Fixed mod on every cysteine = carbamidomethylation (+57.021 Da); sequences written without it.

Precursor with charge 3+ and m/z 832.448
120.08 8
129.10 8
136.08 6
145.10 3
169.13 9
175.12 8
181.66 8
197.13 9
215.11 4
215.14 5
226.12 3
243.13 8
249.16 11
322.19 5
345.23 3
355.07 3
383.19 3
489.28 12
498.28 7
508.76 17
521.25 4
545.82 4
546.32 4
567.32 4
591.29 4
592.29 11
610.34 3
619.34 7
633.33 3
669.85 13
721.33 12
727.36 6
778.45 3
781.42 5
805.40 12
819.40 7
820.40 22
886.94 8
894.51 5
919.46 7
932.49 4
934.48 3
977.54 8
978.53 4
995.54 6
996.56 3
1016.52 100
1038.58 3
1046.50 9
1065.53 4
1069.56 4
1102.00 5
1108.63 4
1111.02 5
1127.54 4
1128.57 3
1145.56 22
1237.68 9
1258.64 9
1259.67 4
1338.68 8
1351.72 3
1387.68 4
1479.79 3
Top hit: AQKPVADALTLELEPVVEANMTR
Match confidence: 0.99
Alternatives: none close
Modified residues: none; Chemical formula: C108H183N29O36S; Monoisotopic mass: 2494.3101 Da; Share of listed intensity explained: 63%; Backbone bonds with an ion: 13 of 22; Protein: Putative acyl-[acyl-carrier-protein] desaturase DesA2 (desA2, P9WNZ5); Neutral mass: 2494.322 Da; Order taken from the database: A1-A8, N20-T22
Fragment annotation:
int PV-CO	169.13
y(1)	175.12
int PV	197.13
int LT	215.14
int LE	243.13
int PVAD	383.19
b(10)-H2O++	489.28
b(10)++	498.28
y(9)++	508.76
y(4)	521.25
y(5)	592.29
b(12)-H2O++	610.34
b(12)++	619.34
y(6)	721.33
b(8)	781.42
y(7)	820.40
b(9)	894.51
y(8)	919.46
b(10)-H2O	977.54
b(10)-NH3	978.53
b(10)	995.54
y(9)	1016.52
b(11)	1108.63
y(10)-H2O	1127.54
y(10)	1145.56
b(12)	1237.68
y(11)	1258.64
y(12)	1387.68
b(14)	1479.79

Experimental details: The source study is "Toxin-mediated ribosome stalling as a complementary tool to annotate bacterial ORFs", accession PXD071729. The sample was prepared from Mycobacterium tuberculosis H37Rv. Digestion: trypsin. Acquired on Orbitrap Eclipse.